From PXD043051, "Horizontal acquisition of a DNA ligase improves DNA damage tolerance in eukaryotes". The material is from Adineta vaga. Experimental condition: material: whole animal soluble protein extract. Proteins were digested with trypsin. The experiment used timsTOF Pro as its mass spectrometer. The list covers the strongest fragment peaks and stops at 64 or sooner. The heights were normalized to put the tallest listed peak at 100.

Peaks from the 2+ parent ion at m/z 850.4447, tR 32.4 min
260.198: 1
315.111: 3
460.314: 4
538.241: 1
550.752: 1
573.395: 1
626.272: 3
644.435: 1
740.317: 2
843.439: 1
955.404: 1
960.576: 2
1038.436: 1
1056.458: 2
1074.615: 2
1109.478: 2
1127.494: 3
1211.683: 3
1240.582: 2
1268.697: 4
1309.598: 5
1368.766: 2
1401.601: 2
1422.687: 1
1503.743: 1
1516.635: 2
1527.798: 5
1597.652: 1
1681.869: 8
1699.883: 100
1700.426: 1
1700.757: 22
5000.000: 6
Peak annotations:
mz,ion
260.198,y2
460.314,y4
573.395,y5
644.435,y6
960.576,y9
1074.615,y10
1211.683,y11
1268.697,y12
1527.798,y14
626.272,b6
740.317,b7
955.404,b9
1056.458,b10
1127.494,b11
1240.582,b12
315.111,b3-H2O
1038.436,b10-H2O
1109.478,b11-H2O
1309.598,b13-H2O
1422.687,b14-H2O
1699.883,precursor
Candidates:
#1 ATC(cam)VGHNSQTAISILK (prob. 99%)
Modifications: carbamidomethylation on C3 | Elemental formula: C71H122N22O24S | Theoretical neutral mass: 1698.8723 Da | Error: +1.5 ppm | Bonds covered: 10 of 15 | Order not fixed by the main ion series: A1-T2, C3-V4, S8-Q9, S13-I14, L15-K16